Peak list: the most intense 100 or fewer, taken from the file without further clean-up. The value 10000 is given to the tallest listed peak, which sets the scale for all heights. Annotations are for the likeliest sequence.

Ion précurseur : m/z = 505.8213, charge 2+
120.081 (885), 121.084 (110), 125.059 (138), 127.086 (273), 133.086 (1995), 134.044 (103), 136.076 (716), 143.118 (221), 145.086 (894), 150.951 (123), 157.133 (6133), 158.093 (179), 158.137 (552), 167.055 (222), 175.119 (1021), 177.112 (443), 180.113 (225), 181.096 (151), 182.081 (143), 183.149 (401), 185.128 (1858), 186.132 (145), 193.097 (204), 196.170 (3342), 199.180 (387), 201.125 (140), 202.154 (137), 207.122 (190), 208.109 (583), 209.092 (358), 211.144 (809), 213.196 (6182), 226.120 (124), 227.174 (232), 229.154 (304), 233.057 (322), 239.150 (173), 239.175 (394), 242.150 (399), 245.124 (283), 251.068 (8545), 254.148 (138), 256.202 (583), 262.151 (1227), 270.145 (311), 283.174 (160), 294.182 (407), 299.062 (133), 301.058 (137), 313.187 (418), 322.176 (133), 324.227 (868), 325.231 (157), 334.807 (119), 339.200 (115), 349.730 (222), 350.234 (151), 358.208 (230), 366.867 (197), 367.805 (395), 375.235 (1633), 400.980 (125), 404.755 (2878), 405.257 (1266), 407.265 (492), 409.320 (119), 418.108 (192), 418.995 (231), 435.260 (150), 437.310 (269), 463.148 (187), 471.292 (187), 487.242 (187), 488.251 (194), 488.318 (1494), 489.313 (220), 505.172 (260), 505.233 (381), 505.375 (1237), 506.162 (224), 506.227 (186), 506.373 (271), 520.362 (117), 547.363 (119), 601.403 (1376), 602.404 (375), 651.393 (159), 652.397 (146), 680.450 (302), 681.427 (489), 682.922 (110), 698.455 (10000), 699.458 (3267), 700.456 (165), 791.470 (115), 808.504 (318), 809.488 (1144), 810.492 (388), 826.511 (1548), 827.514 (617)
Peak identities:
a2	157.13
y1-NH3	158.09
a2 iso1	158.14
y1	175.12
int PL-CO	183.15
b2	185.13
b2 iso1	186.13
int LL-CO	199.18
int LS	201.13
int PL	211.14
int QP	226.12
int LL	227.17
int IQ	242.15
y2-NH3	245.12
y2	262.15
b3	313.19
int PLL	324.23
int PLL iso1	325.23
int IQP	339.20
y6^2+	349.73
y6^2+ iso1	350.23
y3-NH3	358.21
y3	375.24
y7-H2O^2+	404.76
y7-H2O^2+ iso1	405.26
int PLLL	437.31
y4-NH3	471.29
y4	488.32
y5	601.40
y5 iso1	602.40
y6-H2O	680.45
y6-NH3	681.43
y6	698.46
y6 iso1	699.46
y6 iso2	700.46
y7-H2O	808.50
y7-NH3	809.49
y7-NH3 iso1	810.49
y7	826.51
y7 iso1	827.51
Top hit: AIQPLLLSR
Certainty: 99%
Could also be: none in contention
Modifications: none | Elemental formula: C46H83N13O12 | Cleavages seen: 7 of 8 | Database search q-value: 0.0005 | Species: Salpingoeca rosetta | Precursor neutral mass: 1009.628 Da | Order taken from the database: A1-I2

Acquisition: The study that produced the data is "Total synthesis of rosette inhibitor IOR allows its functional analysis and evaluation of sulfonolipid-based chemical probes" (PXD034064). Protein cleavage by trypsin.